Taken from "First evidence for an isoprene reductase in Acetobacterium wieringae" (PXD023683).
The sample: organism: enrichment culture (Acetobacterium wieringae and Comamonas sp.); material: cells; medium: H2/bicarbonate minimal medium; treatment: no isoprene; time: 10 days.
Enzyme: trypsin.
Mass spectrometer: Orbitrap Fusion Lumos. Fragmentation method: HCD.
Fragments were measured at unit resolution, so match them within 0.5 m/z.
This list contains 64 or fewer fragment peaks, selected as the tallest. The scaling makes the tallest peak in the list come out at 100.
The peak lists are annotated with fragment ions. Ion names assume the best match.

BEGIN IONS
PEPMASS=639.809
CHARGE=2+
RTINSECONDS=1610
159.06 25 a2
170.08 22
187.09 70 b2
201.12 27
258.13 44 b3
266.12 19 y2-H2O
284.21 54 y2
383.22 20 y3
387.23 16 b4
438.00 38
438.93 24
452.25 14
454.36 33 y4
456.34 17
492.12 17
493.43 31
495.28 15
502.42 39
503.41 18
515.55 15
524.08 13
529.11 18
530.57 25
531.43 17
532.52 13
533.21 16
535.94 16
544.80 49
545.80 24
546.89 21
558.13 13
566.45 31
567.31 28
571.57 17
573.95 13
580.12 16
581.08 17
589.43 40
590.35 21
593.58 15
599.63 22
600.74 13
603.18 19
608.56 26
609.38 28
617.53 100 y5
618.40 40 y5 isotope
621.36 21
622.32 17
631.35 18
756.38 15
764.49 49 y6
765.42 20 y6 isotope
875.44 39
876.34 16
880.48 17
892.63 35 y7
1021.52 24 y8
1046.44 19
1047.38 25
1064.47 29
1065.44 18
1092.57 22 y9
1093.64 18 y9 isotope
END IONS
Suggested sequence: GEAEQFYAVHK - 99%
Cleavages seen: 8 of 10 | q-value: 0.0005 | Observed mass: 1277.603 Da | Residues the ladder does not order: G1-E2, H10-K11